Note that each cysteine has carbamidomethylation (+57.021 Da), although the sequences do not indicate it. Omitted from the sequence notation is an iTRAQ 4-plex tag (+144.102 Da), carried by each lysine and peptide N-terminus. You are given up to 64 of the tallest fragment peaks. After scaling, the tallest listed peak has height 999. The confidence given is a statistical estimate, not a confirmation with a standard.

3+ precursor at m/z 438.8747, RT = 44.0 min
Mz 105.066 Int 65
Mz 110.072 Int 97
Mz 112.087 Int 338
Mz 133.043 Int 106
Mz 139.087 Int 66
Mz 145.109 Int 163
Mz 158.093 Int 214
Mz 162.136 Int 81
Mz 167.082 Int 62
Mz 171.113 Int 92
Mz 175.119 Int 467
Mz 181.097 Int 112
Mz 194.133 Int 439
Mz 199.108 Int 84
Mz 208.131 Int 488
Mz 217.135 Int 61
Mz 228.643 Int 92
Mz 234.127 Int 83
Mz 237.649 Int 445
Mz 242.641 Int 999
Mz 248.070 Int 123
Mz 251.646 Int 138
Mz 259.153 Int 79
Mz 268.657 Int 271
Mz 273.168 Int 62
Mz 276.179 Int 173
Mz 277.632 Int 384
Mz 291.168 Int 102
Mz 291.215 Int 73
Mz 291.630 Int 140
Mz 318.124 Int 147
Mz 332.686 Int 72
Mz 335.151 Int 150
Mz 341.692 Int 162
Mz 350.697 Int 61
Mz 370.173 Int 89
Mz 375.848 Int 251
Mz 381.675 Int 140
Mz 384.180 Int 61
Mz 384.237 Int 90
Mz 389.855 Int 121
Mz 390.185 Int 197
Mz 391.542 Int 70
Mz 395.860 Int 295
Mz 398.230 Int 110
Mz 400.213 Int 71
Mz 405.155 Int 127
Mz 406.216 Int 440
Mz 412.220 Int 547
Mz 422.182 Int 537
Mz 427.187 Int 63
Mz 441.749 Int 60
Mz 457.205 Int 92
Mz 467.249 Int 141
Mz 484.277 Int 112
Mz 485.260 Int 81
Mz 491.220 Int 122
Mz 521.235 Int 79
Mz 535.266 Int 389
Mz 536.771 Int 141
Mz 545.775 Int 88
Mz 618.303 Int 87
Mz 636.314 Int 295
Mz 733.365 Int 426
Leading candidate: NRS[Phospho]PTLSCR (high)
Calculated monoisotopic mass: 1313.6033 Da
Explained intensity: 56%
From protein: Rho GTPase-activating protein 21 (Arhgap21, Q6DFV3)
Position in protein: 1500-1508
Neutral mass: 1313.602 Da
Residues the ladder does not order: none
Fragment ions: 112.087 is immonium R-NH3, 133.043 is immonium C(cam), 145.109 is tag ion, 158.093 is y1-NH3, 171.113 is internal PT-CO, 175.119 is y1, 181.097 is internal PT-H2O, 199.108 is internal PT, 208.131 is b2^2+, 242.641 is b3-H3PO4^2+, 248.070 is internal SC, 259.153 is b1, 291.168 is b4-H3PO4^2+, 291.630 is b3^2+, 318.124 is y2-NH3, 335.151 is y2, 341.692 is b5-H3PO4^2+, 381.675 is b5-H2O^2+, 398.230 is b2-NH3, 405.155 is y3-NH3, 406.216 is parent-H3PO4^3+, 422.182 is y3, 441.749 is b7-H3PO4^2+, 484.277 is b3-H3PO4, 535.266 is y4, 618.303 is y5-H2O, 636.314 is y5, 733.365 is y6

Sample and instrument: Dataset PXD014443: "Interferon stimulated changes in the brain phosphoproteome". The sample originates from Mus musculus. Proteins were digested with trypsin. The instrument in this experiment was Q Exactive.